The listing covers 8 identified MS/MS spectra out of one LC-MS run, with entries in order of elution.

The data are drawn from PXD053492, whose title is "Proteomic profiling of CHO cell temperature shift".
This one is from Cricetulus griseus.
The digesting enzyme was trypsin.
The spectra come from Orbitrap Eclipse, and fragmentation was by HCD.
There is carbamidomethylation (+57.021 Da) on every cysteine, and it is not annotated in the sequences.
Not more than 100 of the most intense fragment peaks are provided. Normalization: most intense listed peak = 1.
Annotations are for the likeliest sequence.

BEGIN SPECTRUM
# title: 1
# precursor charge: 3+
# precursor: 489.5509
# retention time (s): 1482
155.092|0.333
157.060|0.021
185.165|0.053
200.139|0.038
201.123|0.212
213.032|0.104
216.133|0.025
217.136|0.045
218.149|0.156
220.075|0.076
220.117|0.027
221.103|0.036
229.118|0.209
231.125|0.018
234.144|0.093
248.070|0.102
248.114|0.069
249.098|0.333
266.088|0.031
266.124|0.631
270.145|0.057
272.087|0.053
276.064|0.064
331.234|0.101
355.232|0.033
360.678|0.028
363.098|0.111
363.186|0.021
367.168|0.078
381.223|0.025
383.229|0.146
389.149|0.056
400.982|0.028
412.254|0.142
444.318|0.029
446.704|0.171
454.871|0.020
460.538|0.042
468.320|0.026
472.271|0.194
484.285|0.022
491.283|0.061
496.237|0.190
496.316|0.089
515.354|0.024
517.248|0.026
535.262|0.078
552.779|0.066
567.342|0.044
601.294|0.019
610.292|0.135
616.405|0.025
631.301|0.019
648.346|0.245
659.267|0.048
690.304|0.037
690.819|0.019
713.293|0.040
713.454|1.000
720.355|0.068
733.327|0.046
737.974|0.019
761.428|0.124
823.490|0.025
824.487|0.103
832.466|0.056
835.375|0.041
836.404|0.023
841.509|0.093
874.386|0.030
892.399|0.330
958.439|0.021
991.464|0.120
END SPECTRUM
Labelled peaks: 216.133 -> y2-H2O; 220.075 -> a2; 234.144 -> y2; 248.070 -> b2; 360.678 -> y6²⁺; 363.098 -> b3; 363.186 -> y3; 389.149 -> int. CDL; 446.704 -> y8²⁺; 460.538 -> y12³⁺; 491.283 -> y4; 496.237 -> y9²⁺; 552.779 -> y10²⁺; 601.294 -> y11-H2O²⁺; 610.292 -> y11²⁺; 690.304 -> y12²⁺; 720.355 -> y6; 835.375 -> y7; 874.386 -> y8-H2O; 892.399 -> y8; 991.464 -> y9
Matches:
* SCDLVGDNDKESK (prob. 0.99)
Error: -3.1 ppm; Matched intensity: 25%; Bond coverage: 10 of 12; From protein: Cation-dependent mannose-6-phosphate receptor (M6pr, A0A8C2MCD2)
Likely co-fragmented peptide: HQPTAIIAK (2+, m/z 489.79): 218.149 -> y2; 266.124 -> b2; 331.234 -> y3; 444.318 -> y4; 515.354 -> y5; 535.262 -> b5; 616.405 -> y6; 648.346 -> b6; 713.454 -> y7; 761.428 -> b7; 832.466 -> b8; 841.509 -> y8

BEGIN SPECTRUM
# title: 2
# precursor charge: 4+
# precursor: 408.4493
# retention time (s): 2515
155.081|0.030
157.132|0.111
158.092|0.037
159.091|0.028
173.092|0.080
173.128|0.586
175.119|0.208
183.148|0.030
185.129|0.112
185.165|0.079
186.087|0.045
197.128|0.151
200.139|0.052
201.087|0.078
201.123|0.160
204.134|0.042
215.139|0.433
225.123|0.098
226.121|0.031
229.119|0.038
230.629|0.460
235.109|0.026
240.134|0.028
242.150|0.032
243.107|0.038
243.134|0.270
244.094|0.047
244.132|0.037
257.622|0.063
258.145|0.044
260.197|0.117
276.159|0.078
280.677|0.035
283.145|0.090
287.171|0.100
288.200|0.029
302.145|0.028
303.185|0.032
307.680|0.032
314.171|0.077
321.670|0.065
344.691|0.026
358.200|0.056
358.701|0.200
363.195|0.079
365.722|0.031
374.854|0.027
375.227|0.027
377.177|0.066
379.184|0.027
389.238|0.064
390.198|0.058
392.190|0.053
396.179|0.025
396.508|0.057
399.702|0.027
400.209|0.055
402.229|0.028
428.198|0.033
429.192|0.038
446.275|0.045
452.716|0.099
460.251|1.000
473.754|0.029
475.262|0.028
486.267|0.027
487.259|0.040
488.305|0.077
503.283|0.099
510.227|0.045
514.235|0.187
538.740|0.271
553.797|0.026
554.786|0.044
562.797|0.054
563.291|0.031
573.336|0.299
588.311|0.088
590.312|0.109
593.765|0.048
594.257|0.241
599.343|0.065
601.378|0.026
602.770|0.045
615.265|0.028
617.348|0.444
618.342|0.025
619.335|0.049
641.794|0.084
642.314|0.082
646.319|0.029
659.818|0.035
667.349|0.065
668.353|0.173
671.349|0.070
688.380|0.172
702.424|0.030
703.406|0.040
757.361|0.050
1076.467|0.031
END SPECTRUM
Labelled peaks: 157.132 -> a2; 158.092 -> y1-NH3; 175.119 -> y1; 185.129 -> b2; 257.622 -> y4²⁺; 302.145 -> y7³⁺; 314.171 -> b3; 321.670 -> y5²⁺; 377.177 -> y3; 379.184 -> y6²⁺; 452.716 -> y7²⁺; 510.227 -> y8²⁺; 514.235 -> y4; 538.740 -> y9²⁺; 593.765 -> y10-H2O²⁺; 594.257 -> y10-NH3²⁺; 602.770 -> y10²⁺; 757.361 -> y6; 1076.467 -> y9
Matches:
* LAELQGDFDKHSDR (prob. 0.99)
Error: -4.0 ppm; Matched intensity: 19%; Bond coverage: 11 of 13; From protein: IKBKB interacting protein (Ikbip, A0A8C2QIP6)

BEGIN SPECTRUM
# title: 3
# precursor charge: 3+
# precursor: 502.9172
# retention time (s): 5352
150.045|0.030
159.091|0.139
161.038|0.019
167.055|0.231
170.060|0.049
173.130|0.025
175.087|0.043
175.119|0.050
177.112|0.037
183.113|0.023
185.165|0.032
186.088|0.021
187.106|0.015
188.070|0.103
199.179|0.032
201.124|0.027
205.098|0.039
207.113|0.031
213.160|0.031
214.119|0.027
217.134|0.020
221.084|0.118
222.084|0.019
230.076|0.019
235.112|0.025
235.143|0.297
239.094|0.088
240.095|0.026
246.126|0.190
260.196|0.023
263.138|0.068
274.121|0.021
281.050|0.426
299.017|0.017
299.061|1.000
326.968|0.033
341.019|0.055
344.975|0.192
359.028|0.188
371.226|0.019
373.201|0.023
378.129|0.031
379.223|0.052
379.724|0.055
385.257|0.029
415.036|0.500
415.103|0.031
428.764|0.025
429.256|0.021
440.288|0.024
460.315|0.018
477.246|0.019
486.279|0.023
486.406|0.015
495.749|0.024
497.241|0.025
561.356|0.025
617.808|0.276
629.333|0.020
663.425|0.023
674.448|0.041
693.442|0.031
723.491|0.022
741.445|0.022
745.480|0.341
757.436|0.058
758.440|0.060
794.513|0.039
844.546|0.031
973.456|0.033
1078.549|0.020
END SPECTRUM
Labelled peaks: 159.091 -> imm. W; 175.119 -> y1; 246.126 -> a2; 274.121 -> b2; 379.223 -> y6²⁺; 385.257 -> y3; 428.764 -> y7²⁺; 486.279 -> y8²⁺; 497.241 -> p-NH3³⁺; 693.442 -> y6-CH4SO; 757.436 -> y6
Matches:
* WSFDDVPM[Oxidation]KPLR (prob. 0.90)
Error: -2.6 ppm; Matched intensity: 11%; Bond coverage: 6 of 11; From protein: BRCA2 and CDKN1A-interacting protein (Bccip, G3IGN7)

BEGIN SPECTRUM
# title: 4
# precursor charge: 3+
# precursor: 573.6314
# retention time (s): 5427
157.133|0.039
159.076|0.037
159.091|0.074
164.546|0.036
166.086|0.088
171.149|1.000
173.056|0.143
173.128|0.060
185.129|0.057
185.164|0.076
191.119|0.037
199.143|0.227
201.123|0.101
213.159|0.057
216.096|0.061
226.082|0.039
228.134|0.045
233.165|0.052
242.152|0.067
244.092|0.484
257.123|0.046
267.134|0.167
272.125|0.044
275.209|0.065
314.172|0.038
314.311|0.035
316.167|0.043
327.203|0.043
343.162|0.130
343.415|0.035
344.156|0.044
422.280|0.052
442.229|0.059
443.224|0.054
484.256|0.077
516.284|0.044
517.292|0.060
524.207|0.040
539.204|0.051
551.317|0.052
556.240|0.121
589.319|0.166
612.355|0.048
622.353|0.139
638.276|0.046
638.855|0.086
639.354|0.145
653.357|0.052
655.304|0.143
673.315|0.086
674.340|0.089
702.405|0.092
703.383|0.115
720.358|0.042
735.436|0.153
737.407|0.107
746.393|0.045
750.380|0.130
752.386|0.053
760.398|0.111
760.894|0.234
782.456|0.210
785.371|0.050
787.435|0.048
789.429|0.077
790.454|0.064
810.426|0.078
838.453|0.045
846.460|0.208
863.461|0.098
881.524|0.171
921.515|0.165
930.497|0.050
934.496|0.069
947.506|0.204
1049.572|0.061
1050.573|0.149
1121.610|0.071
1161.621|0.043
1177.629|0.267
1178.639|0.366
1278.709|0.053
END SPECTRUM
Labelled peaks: 226.082 -> b2-NH3; 316.167 -> a3; 344.156 -> b3; 556.240 -> b5-H2O; 589.319 -> y5; 655.304 -> b6-H2O; 673.315 -> b6; 702.405 -> y6; 789.429 -> y7; 846.460 -> y8; 947.506 -> y9
Matches:
* QNTETVVTGSLDDLVK (prob. 0.90)
Error: -0.6 ppm; Matched intensity: 14%; Bond coverage: 7 of 15

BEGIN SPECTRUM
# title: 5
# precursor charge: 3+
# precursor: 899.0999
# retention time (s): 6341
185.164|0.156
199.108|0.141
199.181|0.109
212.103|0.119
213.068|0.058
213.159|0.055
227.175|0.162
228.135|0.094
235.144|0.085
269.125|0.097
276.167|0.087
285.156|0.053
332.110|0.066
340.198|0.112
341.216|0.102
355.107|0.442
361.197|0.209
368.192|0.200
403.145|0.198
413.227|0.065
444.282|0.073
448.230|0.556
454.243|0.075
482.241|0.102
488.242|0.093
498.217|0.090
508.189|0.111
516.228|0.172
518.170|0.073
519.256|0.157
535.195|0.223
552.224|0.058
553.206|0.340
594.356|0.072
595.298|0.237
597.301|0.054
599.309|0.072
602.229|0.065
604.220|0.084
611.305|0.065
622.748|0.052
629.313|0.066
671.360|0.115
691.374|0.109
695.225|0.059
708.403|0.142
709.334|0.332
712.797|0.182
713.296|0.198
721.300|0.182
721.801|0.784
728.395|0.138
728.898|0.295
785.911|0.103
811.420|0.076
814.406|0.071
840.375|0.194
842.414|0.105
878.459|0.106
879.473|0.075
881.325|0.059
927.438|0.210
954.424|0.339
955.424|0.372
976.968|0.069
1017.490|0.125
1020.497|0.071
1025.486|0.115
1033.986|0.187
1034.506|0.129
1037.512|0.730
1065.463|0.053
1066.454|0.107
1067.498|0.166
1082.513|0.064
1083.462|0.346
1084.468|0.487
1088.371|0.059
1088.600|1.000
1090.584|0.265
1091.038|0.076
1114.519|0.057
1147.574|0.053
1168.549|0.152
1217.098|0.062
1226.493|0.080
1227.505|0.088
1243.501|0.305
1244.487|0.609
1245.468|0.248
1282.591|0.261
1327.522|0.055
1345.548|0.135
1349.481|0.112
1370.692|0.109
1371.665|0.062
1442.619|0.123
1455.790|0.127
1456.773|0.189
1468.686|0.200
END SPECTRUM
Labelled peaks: 276.167 -> y2; 403.145 -> b4; 413.227 -> y3; 498.217 -> b5-H2O; 516.228 -> b5; 519.256 -> y9²⁺; 611.305 -> b6-H2O; 629.313 -> b6; 811.420 -> y7; 842.414 -> b8; 927.438 -> y16²⁺; 976.968 -> y17²⁺; 1020.497 -> y9-NH3; 1025.486 -> y18-NH3²⁺; 1033.986 -> y18²⁺; 1037.512 -> y9; 1114.519 -> b11; 1168.549 -> y10; 1282.591 -> y11; 1468.686 -> y12
Matches:
* ATDDLINVTGNLWNMPENNGLHTR (prob. 0.99)
Error: -1.5 ppm; Matched intensity: 19%; Bond coverage: 13 of 23

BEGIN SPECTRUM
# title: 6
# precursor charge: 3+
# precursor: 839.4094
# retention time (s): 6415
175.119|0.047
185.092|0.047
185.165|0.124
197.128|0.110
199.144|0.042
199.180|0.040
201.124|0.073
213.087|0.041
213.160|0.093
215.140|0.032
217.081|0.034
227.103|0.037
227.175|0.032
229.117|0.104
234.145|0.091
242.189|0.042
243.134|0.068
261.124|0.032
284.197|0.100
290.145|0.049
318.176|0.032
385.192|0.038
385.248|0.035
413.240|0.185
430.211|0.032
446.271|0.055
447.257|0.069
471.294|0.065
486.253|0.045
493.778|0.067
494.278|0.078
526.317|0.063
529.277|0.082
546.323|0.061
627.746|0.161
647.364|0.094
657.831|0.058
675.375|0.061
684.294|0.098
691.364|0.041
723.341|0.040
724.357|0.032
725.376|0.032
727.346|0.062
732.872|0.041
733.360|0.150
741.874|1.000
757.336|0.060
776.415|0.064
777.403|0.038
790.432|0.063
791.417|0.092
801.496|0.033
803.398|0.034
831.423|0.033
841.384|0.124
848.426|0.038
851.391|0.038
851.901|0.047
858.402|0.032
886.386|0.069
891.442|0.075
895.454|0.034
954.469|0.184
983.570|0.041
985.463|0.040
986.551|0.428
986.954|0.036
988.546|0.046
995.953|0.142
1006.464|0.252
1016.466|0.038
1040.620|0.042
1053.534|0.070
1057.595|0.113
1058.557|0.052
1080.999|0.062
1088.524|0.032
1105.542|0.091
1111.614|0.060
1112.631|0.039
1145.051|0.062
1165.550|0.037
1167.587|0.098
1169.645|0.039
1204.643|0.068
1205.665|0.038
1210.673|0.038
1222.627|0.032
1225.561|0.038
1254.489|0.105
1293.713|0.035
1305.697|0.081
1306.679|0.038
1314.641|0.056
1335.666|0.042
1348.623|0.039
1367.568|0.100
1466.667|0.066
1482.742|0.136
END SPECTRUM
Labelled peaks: 234.145 -> y2; 284.197 -> b3; 413.240 -> b4; 447.257 -> y4; 526.317 -> b5; 546.323 -> y5; 675.375 -> y6; 776.415 -> y7; 891.442 -> y8; 986.954 -> y18-H2O²⁺; 995.953 -> y18²⁺; 1006.464 -> y9; 1088.524 -> y10-NH3; 1105.542 -> y10; 1348.623 -> y12
Matches:
* GLIEIPSLSEENEVDDTEVNVSK (prob. 0.99)
Error: -4.5 ppm; Matched intensity: 17%; Bond coverage: 12 of 22
Likely co-fragmented peptide: VETGVLKPGMVVTFAPVNVTTEVK (3+, m/z 839.13): 229.117 -> b2; 486.253 -> b5; 790.432 -> y7; 986.551 -> y9; 1057.595 -> y10; 1111.614 -> b11; 1305.697 -> y12

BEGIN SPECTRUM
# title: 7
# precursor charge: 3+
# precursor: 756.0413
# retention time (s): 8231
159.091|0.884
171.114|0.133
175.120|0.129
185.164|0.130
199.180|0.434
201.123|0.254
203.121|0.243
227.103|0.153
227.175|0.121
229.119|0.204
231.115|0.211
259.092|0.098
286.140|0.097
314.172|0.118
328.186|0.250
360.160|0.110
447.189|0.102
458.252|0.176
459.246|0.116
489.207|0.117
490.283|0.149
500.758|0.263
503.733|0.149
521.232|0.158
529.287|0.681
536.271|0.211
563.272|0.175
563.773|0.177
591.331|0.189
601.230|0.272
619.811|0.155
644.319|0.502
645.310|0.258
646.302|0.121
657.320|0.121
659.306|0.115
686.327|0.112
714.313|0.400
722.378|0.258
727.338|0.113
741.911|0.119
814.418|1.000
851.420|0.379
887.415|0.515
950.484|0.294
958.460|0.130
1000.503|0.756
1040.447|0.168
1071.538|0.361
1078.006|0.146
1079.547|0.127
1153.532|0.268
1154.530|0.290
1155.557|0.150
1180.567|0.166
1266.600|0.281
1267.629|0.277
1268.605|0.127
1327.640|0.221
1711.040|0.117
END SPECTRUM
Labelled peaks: 159.091 -> imm. W; 175.120 -> y1; 286.140 -> int. GLD; 458.252 -> y3; 500.758 -> y8²⁺; 503.733 -> b8²⁺; 529.287 -> y4; 644.319 -> y5; 814.418 -> y7; 1000.503 -> y8; 1153.532 -> b9; 1154.530 -> b9 M+1; 1266.600 -> b10
Matches:
* LPDWEHLDFLWGLDAPWR (prob. 0.90)
Error: +0.6 ppm; Matched intensity: 38%; Bond coverage: 8 of 17

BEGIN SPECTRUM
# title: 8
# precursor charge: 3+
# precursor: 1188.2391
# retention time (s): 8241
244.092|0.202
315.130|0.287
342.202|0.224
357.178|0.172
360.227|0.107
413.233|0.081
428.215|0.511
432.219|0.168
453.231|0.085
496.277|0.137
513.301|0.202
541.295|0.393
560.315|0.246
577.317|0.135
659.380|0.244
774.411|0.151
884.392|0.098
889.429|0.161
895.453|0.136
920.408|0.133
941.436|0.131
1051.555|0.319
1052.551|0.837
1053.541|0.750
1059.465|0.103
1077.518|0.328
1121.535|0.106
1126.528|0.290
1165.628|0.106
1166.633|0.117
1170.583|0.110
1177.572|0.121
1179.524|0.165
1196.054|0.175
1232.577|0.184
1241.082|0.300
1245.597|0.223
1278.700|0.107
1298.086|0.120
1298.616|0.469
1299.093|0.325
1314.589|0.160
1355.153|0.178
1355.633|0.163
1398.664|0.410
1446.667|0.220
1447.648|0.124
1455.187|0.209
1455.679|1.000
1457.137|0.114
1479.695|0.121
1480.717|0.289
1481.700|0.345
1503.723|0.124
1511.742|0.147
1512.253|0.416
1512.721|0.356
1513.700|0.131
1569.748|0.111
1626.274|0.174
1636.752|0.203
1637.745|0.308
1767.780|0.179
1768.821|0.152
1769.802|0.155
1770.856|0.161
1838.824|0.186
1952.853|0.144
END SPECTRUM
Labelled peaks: 315.130 -> int. AQD; 342.202 -> int. DLI; 357.178 -> int. QDL; 428.215 -> b4; 432.219 -> y3; 513.301 -> a5; 541.295 -> b5; 560.315 -> y4; 659.380 -> y5; 774.411 -> y6; 884.392 -> y14²⁺; 889.429 -> y7; 1245.597 -> y10; 1298.086 -> y22²⁺; 1446.667 -> y25-NH3²⁺; 1455.187 -> y25²⁺; 1480.717 -> b14-H2O; 1481.700 -> b14-NH3; 1511.742 -> y26²⁺; 1512.253 -> y26²⁺ M+1; 1636.752 -> y13; 1637.745 -> y13 M+1; 1767.780 -> y14; 1838.824 -> y15
Matches:
* IAQDLINSIDQTGELLAMFEDNELDDVKQER (prob. 0.90)
Error: -5.3 ppm; Matched intensity: 37%; Bond coverage: 13 of 30